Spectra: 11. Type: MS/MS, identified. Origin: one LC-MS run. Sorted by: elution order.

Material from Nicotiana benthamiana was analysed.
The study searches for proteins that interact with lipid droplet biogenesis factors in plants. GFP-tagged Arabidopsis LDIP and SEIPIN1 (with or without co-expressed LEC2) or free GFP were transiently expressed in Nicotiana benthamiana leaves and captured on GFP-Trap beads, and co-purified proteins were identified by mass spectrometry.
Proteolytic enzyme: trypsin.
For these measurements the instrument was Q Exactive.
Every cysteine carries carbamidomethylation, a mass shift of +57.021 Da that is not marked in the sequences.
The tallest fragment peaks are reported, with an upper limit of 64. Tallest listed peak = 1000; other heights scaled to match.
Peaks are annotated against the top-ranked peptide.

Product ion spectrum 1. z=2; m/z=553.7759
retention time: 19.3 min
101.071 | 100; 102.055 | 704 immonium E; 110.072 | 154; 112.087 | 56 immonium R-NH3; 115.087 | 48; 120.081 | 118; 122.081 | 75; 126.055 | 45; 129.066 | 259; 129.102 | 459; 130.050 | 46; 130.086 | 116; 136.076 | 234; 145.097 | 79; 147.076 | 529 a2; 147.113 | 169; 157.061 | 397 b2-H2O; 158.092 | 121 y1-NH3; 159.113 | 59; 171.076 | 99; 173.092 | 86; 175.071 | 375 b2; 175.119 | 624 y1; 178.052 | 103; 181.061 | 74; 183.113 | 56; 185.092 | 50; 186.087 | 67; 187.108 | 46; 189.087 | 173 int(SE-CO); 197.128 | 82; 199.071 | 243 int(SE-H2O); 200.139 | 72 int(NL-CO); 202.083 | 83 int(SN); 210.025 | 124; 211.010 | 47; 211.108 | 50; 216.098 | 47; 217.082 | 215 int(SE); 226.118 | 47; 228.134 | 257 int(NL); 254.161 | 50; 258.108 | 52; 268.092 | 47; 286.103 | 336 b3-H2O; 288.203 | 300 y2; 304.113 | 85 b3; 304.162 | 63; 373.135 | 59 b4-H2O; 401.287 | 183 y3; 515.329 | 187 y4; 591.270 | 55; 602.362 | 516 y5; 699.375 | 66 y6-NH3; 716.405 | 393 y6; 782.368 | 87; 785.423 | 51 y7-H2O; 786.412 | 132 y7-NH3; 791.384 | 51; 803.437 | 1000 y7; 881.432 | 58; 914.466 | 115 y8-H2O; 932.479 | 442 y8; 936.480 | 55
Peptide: SSESNSNLIR [99%]
Theoretical neutral mass: 1105.5364 Da; Matched intensity: 69%; Order taken from the database: none

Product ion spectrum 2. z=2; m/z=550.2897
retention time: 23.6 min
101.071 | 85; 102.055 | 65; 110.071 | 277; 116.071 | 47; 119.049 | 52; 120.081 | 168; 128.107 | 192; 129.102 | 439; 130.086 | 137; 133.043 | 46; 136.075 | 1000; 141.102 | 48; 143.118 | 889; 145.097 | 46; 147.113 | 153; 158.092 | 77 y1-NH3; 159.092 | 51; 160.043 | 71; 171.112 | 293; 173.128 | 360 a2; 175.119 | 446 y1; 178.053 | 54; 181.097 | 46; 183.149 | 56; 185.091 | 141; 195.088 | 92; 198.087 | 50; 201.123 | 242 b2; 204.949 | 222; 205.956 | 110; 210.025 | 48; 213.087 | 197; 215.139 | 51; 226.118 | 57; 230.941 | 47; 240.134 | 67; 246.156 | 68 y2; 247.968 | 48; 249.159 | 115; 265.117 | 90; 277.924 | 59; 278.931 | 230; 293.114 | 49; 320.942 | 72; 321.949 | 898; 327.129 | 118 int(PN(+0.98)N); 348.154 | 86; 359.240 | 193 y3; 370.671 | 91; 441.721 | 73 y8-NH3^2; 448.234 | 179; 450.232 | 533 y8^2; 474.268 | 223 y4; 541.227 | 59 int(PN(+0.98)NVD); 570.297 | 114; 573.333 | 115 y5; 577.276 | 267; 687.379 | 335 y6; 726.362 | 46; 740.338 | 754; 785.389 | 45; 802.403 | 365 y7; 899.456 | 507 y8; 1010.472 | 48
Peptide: VTPN(+0.98)NVDIAR [98%]
Theoretical neutral mass: 1098.5669 Da; Matched intensity: 30%; Order taken from the database: V1-T2

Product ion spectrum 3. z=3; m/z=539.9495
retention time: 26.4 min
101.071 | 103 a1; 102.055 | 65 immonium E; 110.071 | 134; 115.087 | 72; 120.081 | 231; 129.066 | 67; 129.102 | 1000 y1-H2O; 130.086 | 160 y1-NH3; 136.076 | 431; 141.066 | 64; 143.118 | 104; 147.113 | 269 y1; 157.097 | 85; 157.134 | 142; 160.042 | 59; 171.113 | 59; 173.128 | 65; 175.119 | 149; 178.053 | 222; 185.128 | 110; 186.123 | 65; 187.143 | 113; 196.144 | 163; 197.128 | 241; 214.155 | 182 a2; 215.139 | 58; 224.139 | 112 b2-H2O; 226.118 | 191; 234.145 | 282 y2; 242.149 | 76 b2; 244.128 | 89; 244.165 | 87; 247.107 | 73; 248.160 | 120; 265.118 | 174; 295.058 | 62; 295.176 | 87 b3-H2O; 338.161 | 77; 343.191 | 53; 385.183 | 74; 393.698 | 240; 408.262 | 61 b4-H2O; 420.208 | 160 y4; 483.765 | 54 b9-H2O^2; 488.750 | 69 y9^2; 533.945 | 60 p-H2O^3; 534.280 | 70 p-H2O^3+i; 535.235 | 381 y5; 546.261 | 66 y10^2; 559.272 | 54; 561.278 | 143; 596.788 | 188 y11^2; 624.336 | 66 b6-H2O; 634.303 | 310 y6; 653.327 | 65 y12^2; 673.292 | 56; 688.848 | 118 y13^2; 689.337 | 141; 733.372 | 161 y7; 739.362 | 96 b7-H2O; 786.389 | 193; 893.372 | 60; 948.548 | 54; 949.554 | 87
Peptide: QLALTDDKVVN(+0.98)GESK [99%]
Theoretical neutral mass: 1616.8257 Da; Matched intensity: 48%; Order taken from the database: Q1-L2, D7-K8, G12-E13

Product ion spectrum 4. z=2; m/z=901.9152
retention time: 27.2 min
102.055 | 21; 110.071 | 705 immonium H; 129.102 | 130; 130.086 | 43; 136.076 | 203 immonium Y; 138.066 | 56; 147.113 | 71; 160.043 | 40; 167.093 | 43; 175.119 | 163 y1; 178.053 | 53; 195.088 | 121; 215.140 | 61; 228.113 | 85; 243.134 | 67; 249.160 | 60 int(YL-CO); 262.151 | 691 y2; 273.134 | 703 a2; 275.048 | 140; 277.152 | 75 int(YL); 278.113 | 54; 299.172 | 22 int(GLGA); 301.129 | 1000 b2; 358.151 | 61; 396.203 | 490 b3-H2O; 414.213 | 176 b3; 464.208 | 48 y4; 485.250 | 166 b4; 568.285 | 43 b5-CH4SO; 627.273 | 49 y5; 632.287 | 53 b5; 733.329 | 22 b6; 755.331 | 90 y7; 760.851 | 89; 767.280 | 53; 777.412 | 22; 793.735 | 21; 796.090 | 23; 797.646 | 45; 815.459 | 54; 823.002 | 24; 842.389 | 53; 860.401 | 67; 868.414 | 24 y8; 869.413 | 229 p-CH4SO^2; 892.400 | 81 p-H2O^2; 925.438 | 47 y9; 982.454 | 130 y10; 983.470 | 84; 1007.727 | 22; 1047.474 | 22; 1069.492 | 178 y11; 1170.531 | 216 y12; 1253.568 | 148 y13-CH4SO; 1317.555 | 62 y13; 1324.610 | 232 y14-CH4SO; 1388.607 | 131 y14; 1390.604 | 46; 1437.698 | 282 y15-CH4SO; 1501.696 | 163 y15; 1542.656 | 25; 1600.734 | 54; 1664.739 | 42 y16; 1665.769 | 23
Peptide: HYLAM(+15.99)TSGGLGAYSDSR at M+1 [99%]
Theoretical neutral mass: 1800.8101 Da; Matched intensity: 79%; Order taken from the database: G11-A12, S14-D15

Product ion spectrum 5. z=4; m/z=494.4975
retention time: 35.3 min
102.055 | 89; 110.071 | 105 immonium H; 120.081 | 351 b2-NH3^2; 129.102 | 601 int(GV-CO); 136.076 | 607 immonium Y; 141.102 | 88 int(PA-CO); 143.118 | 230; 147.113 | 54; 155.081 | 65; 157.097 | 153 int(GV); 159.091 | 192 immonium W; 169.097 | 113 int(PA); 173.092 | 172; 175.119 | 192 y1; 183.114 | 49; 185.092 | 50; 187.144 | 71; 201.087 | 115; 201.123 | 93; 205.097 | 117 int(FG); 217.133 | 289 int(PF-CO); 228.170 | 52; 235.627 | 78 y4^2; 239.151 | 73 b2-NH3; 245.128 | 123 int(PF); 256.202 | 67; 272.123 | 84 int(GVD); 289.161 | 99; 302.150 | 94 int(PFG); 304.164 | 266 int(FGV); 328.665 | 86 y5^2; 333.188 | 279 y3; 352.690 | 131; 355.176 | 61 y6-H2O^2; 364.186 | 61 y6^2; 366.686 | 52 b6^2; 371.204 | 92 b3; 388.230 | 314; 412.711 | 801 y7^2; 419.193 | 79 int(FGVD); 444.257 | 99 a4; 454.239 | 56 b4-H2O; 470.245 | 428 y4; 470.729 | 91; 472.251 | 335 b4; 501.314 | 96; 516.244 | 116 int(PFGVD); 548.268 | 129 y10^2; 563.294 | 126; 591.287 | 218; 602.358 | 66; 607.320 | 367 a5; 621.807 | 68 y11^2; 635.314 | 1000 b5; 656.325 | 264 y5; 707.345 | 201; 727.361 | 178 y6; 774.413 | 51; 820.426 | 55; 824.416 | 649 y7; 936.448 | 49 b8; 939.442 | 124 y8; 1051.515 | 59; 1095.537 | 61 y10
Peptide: VRDTYPFGVDPAWHGTR at M+1 [99%]
Theoretical neutral mass: 1972.9544 Da; Matched intensity: 77%; Order taken from the database: V1-D3, G15-T16

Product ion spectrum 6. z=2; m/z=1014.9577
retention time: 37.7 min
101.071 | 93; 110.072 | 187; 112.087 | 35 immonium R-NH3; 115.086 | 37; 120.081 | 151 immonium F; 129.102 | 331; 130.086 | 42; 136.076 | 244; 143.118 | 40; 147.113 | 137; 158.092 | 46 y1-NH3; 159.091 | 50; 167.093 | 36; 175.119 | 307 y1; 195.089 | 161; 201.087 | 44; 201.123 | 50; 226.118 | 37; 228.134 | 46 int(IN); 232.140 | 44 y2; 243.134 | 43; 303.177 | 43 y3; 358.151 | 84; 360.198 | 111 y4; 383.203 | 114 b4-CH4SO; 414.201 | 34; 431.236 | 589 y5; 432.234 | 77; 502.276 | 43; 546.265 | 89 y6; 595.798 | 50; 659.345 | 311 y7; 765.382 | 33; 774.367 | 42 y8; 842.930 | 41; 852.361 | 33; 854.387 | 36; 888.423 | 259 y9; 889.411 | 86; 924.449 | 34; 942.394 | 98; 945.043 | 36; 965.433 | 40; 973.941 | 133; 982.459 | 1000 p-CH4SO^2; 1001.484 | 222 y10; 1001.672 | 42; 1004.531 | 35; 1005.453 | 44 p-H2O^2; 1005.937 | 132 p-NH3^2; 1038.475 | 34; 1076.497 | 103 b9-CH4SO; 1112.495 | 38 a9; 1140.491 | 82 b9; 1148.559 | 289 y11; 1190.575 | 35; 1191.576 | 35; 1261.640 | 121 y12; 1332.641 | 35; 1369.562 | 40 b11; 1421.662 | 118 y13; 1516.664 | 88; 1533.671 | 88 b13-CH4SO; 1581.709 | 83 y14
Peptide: KGNM(+15.99)CCLFINDLDAGAGR at M+1 [99%]
Theoretical neutral mass: 2026.9023 Da; Matched intensity: 63%; Order taken from the database: K1-M4

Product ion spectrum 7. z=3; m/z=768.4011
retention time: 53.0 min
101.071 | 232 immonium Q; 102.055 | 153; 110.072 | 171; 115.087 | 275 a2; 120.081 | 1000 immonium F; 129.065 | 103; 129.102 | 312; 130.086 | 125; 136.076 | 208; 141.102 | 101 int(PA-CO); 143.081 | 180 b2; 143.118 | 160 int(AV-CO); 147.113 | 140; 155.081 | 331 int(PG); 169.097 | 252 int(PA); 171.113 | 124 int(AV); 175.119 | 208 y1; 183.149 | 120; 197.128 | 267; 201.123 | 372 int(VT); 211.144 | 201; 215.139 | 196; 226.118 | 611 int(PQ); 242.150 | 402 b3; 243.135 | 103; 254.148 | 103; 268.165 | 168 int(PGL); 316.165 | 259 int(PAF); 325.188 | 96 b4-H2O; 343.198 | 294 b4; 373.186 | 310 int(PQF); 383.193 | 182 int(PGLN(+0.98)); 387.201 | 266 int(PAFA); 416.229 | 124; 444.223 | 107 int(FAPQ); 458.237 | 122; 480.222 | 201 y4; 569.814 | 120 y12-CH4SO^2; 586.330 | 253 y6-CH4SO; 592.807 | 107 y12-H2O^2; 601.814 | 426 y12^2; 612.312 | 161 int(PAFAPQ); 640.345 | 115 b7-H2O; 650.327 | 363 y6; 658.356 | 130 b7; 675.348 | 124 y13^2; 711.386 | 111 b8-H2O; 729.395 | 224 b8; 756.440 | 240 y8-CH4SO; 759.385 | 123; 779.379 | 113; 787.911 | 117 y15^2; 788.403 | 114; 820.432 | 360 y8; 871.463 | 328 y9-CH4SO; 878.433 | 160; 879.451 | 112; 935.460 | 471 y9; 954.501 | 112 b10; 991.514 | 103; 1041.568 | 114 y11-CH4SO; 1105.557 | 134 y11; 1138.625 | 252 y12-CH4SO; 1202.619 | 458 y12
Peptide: AAVTPAFAPQFPGLN(+0.98)GLGISM(+15.99)AR [99%]
Theoretical neutral mass: 2302.1780 Da; Matched intensity: 77%; Order taken from the database: P5-F7, P9-Q10, G13-L14, G16-L17, G18-I19, S20-A22

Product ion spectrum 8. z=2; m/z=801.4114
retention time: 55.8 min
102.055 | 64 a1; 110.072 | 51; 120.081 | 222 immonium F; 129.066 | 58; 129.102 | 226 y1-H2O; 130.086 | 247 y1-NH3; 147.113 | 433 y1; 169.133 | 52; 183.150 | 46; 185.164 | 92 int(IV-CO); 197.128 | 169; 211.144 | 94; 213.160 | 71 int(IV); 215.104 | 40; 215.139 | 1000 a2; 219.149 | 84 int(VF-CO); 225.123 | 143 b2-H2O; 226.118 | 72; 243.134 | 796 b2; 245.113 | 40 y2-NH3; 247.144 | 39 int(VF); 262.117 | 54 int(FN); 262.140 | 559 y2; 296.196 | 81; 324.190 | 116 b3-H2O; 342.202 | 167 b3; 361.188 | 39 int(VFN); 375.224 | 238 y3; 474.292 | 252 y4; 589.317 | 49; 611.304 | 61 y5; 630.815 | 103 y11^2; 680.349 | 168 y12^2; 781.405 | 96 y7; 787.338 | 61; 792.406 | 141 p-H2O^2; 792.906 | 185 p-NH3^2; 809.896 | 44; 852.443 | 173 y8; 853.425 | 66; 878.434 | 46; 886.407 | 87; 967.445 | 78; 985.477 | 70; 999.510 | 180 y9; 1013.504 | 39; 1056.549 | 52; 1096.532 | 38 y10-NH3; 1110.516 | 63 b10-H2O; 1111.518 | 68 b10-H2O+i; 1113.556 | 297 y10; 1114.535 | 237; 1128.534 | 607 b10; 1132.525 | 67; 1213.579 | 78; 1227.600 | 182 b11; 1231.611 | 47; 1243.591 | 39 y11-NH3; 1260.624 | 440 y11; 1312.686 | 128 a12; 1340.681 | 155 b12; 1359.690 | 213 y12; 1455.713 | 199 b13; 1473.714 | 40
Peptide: EIVFNFAAVDVLDK plus a sodium ion in place of a proton (+21.982 Da), site not determined [90%]

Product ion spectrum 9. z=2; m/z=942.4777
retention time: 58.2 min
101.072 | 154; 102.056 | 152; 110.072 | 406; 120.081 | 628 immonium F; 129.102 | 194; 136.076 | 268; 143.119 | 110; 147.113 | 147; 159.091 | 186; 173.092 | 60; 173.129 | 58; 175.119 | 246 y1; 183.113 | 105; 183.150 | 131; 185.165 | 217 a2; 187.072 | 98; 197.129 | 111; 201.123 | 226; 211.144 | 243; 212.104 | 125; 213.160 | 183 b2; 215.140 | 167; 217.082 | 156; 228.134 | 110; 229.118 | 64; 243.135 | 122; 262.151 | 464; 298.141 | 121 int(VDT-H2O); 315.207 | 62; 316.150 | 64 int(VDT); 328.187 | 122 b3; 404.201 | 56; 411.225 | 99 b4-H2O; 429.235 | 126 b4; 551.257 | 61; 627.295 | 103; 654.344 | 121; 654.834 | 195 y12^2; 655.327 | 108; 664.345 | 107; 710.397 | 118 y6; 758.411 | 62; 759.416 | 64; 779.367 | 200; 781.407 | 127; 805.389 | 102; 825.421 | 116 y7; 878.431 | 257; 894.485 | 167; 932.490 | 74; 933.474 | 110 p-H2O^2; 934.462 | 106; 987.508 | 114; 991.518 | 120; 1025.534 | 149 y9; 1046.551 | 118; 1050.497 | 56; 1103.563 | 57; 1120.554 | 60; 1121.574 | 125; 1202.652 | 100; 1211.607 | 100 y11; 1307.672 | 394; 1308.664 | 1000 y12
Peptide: IVDTFPGQ(+0.98)SIDFFGALR [95%]
Theoretical neutral mass: 1882.9465 Da; Matched intensity: 35%; Order taken from the database: I1-V2, G7-Q8, S9-I10, F12-L16

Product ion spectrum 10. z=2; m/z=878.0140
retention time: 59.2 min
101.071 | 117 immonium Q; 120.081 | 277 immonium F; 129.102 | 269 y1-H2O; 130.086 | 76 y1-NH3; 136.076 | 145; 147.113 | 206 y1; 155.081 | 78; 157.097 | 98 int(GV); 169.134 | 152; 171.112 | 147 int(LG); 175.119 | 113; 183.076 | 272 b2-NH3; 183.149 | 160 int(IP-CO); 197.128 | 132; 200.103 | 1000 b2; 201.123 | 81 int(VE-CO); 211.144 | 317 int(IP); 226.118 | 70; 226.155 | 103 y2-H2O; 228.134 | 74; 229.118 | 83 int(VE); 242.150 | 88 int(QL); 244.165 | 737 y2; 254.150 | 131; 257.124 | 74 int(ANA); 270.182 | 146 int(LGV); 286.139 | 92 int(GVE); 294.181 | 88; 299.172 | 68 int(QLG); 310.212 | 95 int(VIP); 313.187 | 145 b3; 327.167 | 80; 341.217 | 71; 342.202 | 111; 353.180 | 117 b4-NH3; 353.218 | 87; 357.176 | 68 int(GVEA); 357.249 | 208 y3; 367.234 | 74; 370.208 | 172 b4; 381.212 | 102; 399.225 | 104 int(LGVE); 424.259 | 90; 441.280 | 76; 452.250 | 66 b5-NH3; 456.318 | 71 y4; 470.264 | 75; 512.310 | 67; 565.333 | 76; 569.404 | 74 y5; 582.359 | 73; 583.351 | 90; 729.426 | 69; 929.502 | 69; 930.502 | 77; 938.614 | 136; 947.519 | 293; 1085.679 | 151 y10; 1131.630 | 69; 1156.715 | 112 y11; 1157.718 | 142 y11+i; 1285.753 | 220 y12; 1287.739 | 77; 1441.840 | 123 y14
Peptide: AQLGVEAFANALLVIPK at M+1 [99%]
Theoretical neutral mass: 1753.0138 Da; Matched intensity: 69%; Order taken from the database: A1-Q2, F8-L12

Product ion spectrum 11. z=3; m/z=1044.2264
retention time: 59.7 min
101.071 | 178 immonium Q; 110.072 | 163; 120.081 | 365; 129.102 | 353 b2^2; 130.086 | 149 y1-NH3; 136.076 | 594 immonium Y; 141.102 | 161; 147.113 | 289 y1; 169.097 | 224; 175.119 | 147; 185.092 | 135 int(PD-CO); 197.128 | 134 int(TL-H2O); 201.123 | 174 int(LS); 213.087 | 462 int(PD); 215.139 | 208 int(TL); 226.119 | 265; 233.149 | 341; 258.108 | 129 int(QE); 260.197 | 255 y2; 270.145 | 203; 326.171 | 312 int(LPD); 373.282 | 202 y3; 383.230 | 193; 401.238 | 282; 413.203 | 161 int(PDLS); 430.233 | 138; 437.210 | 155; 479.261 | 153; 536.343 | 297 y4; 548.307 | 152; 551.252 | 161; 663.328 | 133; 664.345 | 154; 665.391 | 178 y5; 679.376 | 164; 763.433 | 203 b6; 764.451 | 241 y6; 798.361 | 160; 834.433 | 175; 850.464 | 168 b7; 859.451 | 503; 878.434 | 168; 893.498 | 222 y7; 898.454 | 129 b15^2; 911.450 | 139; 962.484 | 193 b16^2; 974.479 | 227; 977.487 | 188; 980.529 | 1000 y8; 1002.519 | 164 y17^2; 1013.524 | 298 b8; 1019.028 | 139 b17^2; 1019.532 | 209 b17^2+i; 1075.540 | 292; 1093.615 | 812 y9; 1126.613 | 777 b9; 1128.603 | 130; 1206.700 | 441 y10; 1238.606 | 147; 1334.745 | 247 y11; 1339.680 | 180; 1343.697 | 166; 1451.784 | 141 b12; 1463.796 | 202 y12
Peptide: KKYETLSYLPDLSQEQLLSEVEYLLK at M+1 [99%]
Theoretical neutral mass: 3128.6533 Da; Matched intensity: 62%; Order taken from the database: Y3-L6, P10-L12, S13-Q14